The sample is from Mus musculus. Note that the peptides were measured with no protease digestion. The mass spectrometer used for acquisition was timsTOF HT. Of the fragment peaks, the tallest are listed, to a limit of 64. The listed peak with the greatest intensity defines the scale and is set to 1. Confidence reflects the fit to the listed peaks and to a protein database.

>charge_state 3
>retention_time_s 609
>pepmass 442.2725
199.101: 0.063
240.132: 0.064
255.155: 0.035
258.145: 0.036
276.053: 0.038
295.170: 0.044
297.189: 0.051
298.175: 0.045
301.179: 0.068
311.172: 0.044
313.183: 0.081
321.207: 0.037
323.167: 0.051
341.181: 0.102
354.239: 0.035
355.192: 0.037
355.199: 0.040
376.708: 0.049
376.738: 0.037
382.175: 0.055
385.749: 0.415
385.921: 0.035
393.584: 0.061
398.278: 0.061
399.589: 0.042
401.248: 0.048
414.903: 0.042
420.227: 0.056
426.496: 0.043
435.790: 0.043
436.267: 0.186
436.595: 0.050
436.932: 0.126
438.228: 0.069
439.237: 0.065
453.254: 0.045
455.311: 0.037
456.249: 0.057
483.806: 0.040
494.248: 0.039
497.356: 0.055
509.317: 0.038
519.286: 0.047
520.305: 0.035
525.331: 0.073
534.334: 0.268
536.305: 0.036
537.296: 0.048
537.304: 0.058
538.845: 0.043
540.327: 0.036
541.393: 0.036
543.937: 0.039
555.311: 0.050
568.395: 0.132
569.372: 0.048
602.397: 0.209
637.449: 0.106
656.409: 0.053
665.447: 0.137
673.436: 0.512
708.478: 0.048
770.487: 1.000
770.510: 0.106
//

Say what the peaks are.
y5 at 602.397, y6 +A at 673.436, y7 +P at 770.487, y7^2+ at 385.749, y9^2+ +PV at 483.806, y10^2+ +T at 534.334, b2 +EK at 258.145, b4 +TP at 456.249, b5 +V at 555.311, y6-17 at 656.409, y7-18^2+ at 376.738, y10-18^2+ at 525.331, b2-18 at 240.132, b3-18 at 341.181, b4-18 at 438.228, b5-18 at 537.304, precursor-18^3+ at 436.267, precursor-17^3+ at 436.595, TPV internal at 298.175, KRLV internal at 497.356, PAKRLV internal at 665.447

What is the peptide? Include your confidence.
EKTPVPAKRLVS
Confidence in the match: 99%
Not ruled out: n/a

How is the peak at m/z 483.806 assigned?
That's y9^2+ at m/z 483.806, in other words the last 9 residues (PVPAKRLVS), charge 2+.

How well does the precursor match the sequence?
The m/z should be 442.2698 in theory, so the error is +6.2 ppm.

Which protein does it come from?
Ladinin-1 (Lad1, P57016), residues 191 to 202.

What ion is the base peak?
m/z 770.487: y7, the last 7 residues (PAKRLVS), charge 1+.